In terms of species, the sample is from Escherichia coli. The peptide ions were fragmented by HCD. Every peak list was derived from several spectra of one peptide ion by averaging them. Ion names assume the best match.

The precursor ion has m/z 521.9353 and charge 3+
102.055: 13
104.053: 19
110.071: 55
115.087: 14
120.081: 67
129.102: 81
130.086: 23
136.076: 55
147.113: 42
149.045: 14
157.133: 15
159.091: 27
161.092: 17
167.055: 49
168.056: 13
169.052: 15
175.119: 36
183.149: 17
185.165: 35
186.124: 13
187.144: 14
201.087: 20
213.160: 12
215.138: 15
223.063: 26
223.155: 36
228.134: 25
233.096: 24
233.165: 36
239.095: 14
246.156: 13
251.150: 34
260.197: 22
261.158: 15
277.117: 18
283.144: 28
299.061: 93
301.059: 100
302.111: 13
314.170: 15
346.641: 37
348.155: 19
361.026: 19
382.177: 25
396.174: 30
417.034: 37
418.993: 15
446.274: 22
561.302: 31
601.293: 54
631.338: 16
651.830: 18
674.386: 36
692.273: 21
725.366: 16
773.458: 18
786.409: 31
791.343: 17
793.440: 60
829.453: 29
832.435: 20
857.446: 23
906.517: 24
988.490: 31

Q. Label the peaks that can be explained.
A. 110.071 = Imm-H | 129.102 = y(1)-H2O | 130.086 = y(1)-NH3 | 147.113 = y(1) | 159.091 = Imm-W | 161.092 = a(2) | 260.197 = y(2) | 314.170 = int. DVV | 346.641 = b(6)^2 | 396.174 = b(7)^2 | 446.274 = y(3) | 561.302 = y(4) | 631.338 = y(10)^2 | 674.386 = y(5) | 692.273 = b(6) | 773.458 = y(6) | 791.343 = b(7)

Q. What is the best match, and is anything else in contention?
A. TSNHHDVVLN[Deamidated]WLK
Probability correct: 99%

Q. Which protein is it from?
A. Peroxiredoxin Bcp (bcp, P0AE52), residues 141 to 153.

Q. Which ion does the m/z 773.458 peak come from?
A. m/z 773.458 represents y(6), namely the last 6 residues (VLNWLK), charge 1+.

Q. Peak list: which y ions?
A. y1, y2, y3, y4, y5, y6 and y10.